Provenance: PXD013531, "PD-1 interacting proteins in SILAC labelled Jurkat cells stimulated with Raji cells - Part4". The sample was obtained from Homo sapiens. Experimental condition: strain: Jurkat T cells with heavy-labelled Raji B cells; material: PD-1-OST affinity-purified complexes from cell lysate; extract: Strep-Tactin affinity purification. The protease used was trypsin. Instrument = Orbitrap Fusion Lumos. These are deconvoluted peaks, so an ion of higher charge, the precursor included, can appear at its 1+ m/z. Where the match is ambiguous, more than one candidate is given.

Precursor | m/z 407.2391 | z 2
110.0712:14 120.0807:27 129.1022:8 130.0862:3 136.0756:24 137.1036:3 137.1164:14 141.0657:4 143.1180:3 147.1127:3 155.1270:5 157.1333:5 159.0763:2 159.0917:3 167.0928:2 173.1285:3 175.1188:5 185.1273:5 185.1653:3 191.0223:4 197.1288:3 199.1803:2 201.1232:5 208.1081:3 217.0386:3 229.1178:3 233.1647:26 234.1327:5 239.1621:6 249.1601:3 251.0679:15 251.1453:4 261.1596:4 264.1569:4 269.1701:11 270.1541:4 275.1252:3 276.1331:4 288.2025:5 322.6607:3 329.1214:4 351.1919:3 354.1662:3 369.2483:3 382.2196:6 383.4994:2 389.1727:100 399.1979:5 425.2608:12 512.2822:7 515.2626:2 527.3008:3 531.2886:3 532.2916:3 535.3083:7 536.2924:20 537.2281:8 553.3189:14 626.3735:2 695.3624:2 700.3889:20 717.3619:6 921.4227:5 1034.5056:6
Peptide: LFQGVNK(+8.01)
Posterior probability: 0.99
Formula: C31[13C]6H60N8[15N]2O10
Share of listed intensity explained: 32%
Stretches of unproven order: G4-V5
Annotated peaks:
y1: 155.1270
y2: 269.1701
y4: 425.2608
y5: 553.3189
y6: 700.3889
b2: 261.1596
y1-H2O: 137.1164
y5-NH3: 536.2924
b5-H2O: 527.3008
a2: 233.1647
QGVN internal: 399.1979
imm(F): 120.0807